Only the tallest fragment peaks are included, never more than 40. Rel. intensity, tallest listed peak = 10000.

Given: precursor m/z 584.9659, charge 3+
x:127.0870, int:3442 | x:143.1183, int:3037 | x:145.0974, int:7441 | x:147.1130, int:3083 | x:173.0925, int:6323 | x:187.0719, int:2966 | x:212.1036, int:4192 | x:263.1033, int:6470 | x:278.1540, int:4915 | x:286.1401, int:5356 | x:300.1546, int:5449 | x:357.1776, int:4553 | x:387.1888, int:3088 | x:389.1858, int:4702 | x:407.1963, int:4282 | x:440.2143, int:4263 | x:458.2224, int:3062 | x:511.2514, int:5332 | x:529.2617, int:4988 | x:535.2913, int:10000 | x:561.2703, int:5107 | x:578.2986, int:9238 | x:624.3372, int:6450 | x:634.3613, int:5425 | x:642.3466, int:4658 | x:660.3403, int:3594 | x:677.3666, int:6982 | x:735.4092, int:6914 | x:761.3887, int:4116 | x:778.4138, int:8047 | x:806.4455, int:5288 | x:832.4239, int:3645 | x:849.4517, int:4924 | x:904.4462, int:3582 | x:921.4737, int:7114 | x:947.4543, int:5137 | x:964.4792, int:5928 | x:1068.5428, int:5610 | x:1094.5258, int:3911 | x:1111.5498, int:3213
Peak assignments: a2 at 145.0974 | y1 at 147.1130 | b2 at 173.0925 | internal DA at 187.0719 | b3-H2O at 212.1036 | internal FD at 263.1033 | y2 at 278.1540 | internal GLD at 286.1401 | internal LDA at 300.1546 | internal GLDA at 357.1776 | internal TGLD at 387.1888 | y3-H2O at 389.1858 | y3 at 407.1963 | b5-H2O at 440.2143 | b5 at 458.2224 | b6-H2O at 511.2514 | b6 at 529.2617 | y4-NH3 at 561.2703 | y4 at 578.2986 | b7-H2O at 624.3372 | b7 at 642.3466 | y5-NH3 at 660.3403 | y5 at 677.3666 | y6-NH3 at 761.3887 | y6 at 778.4138 | y7-NH3 at 832.4239 | y7 at 849.4517 | b9 at 904.4462 | y8-NH3 at 947.4543 | y8 at 964.4792 | y9-NH3 at 1094.5258 | y9 at 1111.5498
Candidate: ATGLDALFDATVK(+43.01)EMK
Estimated probability: 0.90
Runners-up: none
Modified residues: carbamylation on K13
Share of listed intensity explained: 77%
From protein: Phosphopentomutase (deoB, A0AAW6S8W1)
Protein's organism: Enterobacter cloacae
Precursor neutral mass: 1751.876 Da

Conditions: The sample comes from Enterobacter cloacae. Protein digestion was performed with trypsin. What were the spectra measured on? Q Exactive Plus. Fragment peaks have been charge-reduced to 1+ wherever their charge could be determined.